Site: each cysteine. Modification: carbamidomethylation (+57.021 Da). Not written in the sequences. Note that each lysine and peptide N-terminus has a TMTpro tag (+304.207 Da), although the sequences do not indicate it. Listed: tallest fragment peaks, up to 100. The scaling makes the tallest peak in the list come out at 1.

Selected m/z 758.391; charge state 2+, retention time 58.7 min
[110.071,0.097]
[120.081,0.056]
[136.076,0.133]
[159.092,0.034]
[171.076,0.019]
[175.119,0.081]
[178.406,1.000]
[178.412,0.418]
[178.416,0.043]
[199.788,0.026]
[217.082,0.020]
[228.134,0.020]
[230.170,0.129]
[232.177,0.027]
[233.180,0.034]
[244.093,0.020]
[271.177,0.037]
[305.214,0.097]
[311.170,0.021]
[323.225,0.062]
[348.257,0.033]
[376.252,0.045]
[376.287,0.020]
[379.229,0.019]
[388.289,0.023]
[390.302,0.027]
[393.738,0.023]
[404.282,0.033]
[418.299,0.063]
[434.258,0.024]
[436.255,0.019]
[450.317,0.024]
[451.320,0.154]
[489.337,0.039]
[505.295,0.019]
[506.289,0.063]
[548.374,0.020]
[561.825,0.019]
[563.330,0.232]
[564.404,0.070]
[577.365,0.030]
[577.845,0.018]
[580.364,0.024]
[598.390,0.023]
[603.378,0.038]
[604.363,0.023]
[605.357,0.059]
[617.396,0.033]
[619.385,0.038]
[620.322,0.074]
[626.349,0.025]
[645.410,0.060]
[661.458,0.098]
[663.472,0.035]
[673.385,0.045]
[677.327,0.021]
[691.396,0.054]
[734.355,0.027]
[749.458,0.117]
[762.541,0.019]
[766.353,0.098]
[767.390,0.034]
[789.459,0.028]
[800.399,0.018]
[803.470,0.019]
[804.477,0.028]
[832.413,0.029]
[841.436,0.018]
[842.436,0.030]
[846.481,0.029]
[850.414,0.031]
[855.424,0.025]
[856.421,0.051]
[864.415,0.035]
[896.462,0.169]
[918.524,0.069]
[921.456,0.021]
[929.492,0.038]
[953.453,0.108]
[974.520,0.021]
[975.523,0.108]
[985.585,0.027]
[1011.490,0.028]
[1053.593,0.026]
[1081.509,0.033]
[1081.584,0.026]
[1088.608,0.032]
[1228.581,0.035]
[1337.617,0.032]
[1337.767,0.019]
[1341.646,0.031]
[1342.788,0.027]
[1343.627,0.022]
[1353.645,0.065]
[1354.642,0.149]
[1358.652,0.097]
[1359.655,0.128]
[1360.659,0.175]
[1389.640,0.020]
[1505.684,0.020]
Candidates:
1. AEDFADQFLR (prob. 0.99)
Modifications: only the fixed ones; Theoretical neutral mass: 1514.7690 Da; Matched intensity: 17%; Backbone bonds with an ion: 8 of 9; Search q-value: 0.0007; Protein: Surfeit locus protein 4 (SURF4, O15260); Protein positions: 10-19; Measured neutral mass: 1514.767 Da; Specificity: one end was not made by the enzyme; Stretches of unproven order: A5-D6
Fragment annotation: {"563.330": "y4", "896.462": "y7", "953.453": "b6", "305.214": "cleaved tag", "175.119": "y1", "620.322": "b3", "120.081": "Imm-F", "376.252": "b1", "271.177": "y2-NH3", "1228.581": "b8", "767.390": "b4", "1081.509": "b7", "348.257": "a1", "1011.490": "y8", "505.295": "b2"}

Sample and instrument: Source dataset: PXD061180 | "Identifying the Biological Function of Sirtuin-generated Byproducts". organism=Homo sapiens. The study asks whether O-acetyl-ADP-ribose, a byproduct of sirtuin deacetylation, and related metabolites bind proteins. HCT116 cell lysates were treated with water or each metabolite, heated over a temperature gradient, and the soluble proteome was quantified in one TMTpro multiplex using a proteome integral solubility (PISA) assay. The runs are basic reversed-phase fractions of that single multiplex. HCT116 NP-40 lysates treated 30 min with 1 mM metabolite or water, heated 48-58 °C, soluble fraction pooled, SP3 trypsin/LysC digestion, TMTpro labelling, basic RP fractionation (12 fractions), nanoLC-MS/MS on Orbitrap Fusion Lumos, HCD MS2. Sample details: strain: HCT116; material: cell lysate; extract: soluble fraction after 48-58 °C heat gradient; multiplexed treatments: water control, O-acetyl-ADP-ribose, ADP-ribose, nicotinamide, NAD, AMP (1 mM each). For digestion, trypsin was used. Fragment spectra were generated by HCD and measured on Orbitrap Fusion Lumos.